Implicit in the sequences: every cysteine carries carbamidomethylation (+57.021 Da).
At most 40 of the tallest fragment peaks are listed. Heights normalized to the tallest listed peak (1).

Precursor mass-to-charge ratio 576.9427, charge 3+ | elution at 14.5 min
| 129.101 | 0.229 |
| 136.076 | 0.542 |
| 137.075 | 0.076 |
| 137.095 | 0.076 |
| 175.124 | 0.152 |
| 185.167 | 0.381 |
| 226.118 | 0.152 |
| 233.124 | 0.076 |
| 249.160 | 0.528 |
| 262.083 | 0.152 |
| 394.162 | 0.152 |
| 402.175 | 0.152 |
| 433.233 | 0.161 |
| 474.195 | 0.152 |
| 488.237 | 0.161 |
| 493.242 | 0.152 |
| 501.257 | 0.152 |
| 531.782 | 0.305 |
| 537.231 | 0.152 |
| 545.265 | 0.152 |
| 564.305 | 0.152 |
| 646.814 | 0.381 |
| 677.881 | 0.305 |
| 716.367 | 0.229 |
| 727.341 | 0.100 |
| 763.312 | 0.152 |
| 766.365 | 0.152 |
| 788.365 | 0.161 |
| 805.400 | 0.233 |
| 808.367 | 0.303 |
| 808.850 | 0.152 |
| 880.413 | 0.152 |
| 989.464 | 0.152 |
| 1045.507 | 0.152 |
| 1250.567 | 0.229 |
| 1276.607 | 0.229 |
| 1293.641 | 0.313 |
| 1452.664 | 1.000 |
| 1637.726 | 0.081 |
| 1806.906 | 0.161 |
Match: LYCTETRPYNQGAR
Match probability: 90%
Other possibilities: none close
Monoisotopic mass: 1727.8050 Da; Mass error: +0.8 ppm; Bonds covered: 5 of 13; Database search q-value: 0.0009; Residues the ladder does not order: T4-E5, T6-R7, P8-R14
Annotated peaks: y7 = 805.400, y9^2 +TR = 531.782, y11^2 +TE = 646.814, y12 +C = 1452.664, y13^2 +Y = 808.367, y7-NH3 = 788.365, y9-NH3 = 1045.507, a2 = 249.160, CT internal = 262.083, imm. Y = 136.076

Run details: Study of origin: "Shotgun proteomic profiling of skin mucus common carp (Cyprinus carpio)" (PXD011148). The sample was taken from Cyprinus carpio. Sample details: material: skin mucus; treatment: Ichthyophthirius multifiliis exposure by cohabitation; time: 1 day post-exposure; group: exposed 1 day. Protease: trypsin. The instrument was TripleTOF 5600.